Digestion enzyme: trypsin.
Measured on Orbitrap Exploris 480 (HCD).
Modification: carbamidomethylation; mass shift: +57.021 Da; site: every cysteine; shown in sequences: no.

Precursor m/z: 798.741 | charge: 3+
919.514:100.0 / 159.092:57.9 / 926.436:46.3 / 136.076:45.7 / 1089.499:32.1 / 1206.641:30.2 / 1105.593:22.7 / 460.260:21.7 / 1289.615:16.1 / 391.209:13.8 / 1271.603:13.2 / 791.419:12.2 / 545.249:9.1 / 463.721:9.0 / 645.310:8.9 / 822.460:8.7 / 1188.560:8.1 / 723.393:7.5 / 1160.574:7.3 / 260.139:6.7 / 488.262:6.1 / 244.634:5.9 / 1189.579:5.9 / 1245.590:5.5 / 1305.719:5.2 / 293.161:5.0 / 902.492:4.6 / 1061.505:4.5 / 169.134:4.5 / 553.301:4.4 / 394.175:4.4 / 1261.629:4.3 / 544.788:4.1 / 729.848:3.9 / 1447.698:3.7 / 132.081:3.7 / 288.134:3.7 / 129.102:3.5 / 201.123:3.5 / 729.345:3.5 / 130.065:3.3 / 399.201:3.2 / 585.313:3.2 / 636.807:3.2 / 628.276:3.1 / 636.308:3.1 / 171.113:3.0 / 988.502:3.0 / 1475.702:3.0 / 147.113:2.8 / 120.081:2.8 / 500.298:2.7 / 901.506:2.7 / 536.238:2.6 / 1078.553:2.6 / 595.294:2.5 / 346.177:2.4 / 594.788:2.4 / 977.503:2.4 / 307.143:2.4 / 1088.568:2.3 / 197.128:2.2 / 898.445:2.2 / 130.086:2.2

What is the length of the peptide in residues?
19 residues in total.

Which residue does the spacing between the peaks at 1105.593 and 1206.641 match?
Measured gap 101.048 versus residue mass 101.048: a match to threonine (T).

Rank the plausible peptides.
1. RSFPPPDEYVTWPVFRWSK (confidence 99%)

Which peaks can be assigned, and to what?
120.081  imm F
129.102  y1-H2O
130.086  y1-NH3
136.076  imm Y
147.113  y1
159.092  imm W
169.134  internal-PV-CO
197.128  internal-PV
201.123  internal-VT
244.634  b4(2+)
260.139  internal-TW-CO
288.134  internal-TW
293.161  b5(2+)
391.209  b3
399.201  b7(2+)
460.260  y7(2+)
463.721  b8(2+)
488.262  b4
500.298  internal-PVFR
536.238  internal-PPPDE
544.788  y8-NH3(2+)
545.249  b9(2+)
553.301  y8(2+)
585.313  b5
594.788  b10(2+)
595.294  b10(2+)+i
636.308  b11-H2O(2+)
636.807  b11-H2O(2+)+i
645.310  b11(2+)
723.393  y5
729.345  b12-H2O(2+)
729.848  b12-H2O(2+)+i
822.460  y6
898.445  a8
901.506  y7-H2O
902.492  y7-NH3
919.514  y7
926.436  b8
1061.505  a9
1088.568  y8-NH3
1089.499  b9
1105.593  y8
1160.574  a10
1188.560  b10
1206.641  y9
1271.603  b11-H2O
1289.615  b11
1305.719  y10
1447.698  a12
1475.702  b12

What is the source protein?
Eukaryotic translation initiation factor 3 subunit B (LOC113494682, A0A7E5VL21), residues 292 to 310.

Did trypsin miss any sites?
2 missed: after R1 and R16.

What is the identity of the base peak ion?
The ion observed at m/z 919.514 is y7. It represents the last 7 residues (PVFRWSK), charge 1+.

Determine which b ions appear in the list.
b3, b4, b5, b7, b8, b9, b10, b11 and b12.